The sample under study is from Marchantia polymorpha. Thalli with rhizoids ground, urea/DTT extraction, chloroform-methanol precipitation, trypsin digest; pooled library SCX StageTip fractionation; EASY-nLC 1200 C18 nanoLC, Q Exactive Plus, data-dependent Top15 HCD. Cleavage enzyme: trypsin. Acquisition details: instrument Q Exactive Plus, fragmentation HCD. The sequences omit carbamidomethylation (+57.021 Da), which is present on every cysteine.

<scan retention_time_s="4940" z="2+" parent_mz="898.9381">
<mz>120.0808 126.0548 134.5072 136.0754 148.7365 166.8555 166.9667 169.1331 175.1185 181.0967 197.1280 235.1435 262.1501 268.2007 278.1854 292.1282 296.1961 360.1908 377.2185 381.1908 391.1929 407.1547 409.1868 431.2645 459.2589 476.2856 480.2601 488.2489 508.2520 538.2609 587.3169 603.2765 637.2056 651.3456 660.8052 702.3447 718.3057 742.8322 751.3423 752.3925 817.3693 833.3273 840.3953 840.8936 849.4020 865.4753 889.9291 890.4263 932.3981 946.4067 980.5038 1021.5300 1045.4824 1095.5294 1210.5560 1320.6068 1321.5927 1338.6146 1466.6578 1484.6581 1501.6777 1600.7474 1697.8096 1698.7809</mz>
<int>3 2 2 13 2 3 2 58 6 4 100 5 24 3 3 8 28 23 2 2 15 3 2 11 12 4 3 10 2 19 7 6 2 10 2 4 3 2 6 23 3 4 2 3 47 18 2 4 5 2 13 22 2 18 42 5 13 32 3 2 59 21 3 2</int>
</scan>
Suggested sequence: VPVYQDDDITLFESR (99%)
Elemental formula: C80H121N19O28
Explained intensity: 91%
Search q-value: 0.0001
Species: Marchantia polymorpha
Measured neutral mass: 1795.862 Da
Identified fragments: b(2) (197.13) | y(12) (1501.68) | a(2) (169.13) | y(14)²⁺ (849.40) | y(10) (1210.56) | y(11) (1338.61) | b(3) (296.20) | y(2) (262.15) | y(6) (752.39) | int(PVY) (360.19) | y(13) (1600.75) | y(4) (538.26) | y(9) (1095.53) | y(7) (865.48) | y(3) (391.19) | y(11)-NH3 (1321.59) | y(8) (980.50) | imm(Y) (136.08) | b(4) (459.26) | a(4) (431.26) | int(PVYQ) (488.25) | y(5) (651.35) | int(YQ) (292.13) | b(5) (587.32) | y(1) (175.12) | int(PVYQD) (603.28) | y(12)²⁺ (751.34) | y(11)-H2O (1320.61) | b(8) (932.40) | precursor-NH3²⁺ (890.43) | b(6) (702.34) | y(14)-NH3²⁺ (840.89) | b(3)-H2O (278.19) | int(YQD) (407.15) | imm(F) (120.08) | a(3) (268.20) | int(PVYQDD) (718.31) | b(7) (817.37) | y(14) (1697.81) | y(11)-H2O²⁺ (660.81) | y(14)-H2O²⁺ (840.40) | y(12)-NH3²⁺ (742.83) | precursor-H2O²⁺ (889.93) | b(9) (1045.48) | y(12)-NH3 (1484.66)